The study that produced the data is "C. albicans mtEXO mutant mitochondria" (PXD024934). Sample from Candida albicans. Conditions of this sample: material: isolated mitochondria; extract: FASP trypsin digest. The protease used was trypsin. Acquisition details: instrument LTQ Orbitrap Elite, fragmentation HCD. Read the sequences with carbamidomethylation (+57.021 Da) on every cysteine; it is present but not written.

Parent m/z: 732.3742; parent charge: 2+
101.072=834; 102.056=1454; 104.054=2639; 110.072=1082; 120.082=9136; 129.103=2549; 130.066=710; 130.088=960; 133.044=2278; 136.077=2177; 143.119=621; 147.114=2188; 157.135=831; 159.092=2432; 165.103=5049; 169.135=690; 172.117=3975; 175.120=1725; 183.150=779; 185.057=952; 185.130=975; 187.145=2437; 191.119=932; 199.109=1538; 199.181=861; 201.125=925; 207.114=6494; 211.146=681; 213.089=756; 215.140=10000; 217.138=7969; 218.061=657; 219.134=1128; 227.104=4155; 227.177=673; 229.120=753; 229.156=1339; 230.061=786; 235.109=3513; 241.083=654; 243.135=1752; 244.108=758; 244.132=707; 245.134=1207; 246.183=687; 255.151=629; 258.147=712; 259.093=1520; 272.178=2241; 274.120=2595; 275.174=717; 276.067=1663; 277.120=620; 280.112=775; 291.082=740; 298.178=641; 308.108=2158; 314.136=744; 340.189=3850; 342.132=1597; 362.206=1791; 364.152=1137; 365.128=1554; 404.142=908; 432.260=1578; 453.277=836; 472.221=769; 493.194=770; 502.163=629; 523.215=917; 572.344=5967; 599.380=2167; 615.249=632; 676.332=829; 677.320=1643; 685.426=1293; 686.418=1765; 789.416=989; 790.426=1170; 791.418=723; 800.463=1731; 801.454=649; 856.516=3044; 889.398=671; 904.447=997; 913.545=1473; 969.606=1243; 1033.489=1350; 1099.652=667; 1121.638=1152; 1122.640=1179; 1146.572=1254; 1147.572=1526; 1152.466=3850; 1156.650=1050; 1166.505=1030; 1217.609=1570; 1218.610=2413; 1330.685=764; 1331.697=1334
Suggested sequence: FCGWIDIPLSQK
Estimated probability: 99%
Calculated mass: 1462.7279 Da
Precursor error: +4.1 ppm
Share of listed intensity explained: 23%
Cleavages seen: 9 of 11
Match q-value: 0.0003
Source protein: Phosphoglycerate mutase (GPM2, Q59VM6)
Residues the ladder does not order: F1-C2, P8-L9
What each peak is: 101.072 imm(Q), 120.082 imm(F), 129.103 y1-H2O, 130.088 y1-NH3, 133.044 imm(C(cam)), 147.114 y1, 159.092 imm(W), 258.147 y2-NH3, 275.174 y2, 280.112 a2, 308.108 b2, 362.206 y3, 365.128 b3, 572.344 y5, 685.426 y6, 800.463 y7, 913.545 y8, 1156.650 y10
Further peaks fit a co-eluting peptide: SFEELGLSPELLK, charge 2, m/z 731.40; its peaks: 235.109 b2, 364.152 b3, 493.194 b4, 599.380 y5, 686.418 y6, 856.516 y8, 969.606 y9